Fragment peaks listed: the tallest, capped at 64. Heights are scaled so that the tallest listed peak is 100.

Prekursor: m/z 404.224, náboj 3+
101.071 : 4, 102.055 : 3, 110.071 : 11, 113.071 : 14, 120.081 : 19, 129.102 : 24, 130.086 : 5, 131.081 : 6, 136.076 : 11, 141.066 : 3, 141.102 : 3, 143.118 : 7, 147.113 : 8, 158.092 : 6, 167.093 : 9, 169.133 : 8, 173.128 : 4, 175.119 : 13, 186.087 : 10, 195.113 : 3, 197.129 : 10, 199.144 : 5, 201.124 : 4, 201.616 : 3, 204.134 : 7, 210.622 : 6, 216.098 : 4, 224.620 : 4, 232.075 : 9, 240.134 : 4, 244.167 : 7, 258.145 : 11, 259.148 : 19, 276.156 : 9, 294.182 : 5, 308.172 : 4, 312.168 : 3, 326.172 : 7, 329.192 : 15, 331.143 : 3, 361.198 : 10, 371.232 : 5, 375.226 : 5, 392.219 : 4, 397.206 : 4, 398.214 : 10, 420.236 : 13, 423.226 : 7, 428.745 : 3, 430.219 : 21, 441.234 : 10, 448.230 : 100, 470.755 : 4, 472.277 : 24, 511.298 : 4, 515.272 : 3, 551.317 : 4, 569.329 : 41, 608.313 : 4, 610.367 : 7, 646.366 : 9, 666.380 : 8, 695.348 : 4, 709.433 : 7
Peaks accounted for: 102.06 [imm E] | 120.08 [imm F] | 129.10 [y1-H2O] | 130.09 [y1-NH3] | 147.11 [y1] | 169.13 [internal PV-CO] | 195.11 [internal PP] | 197.13 [internal PV] | 224.62 [b3^2] | 258.15 [y2-H2O] | 276.16 [y2] | 294.18 [internal PPV] | 326.17 [internal PVE] | 361.20 [b2] | 375.23 [y3] | 420.24 [a3] | 423.23 [internal PPVE] | 430.22 [b3-H2O] | 448.23 [b3] | 472.28 [y4] | 551.32 [y5-H2O] | 569.33 [y5] | 666.38 [y6]
Top candidate: [+57.0215]-RFSPPPPVEK, moderate, 70%; none of these, very weak, 30%

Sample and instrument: Sample source (organism): Equus caballus. Conditions of this sample: material: embryo (conceptus). Proteins were digested with trypsin. Instrument: Q Exactive HF; fragmentation: HCD.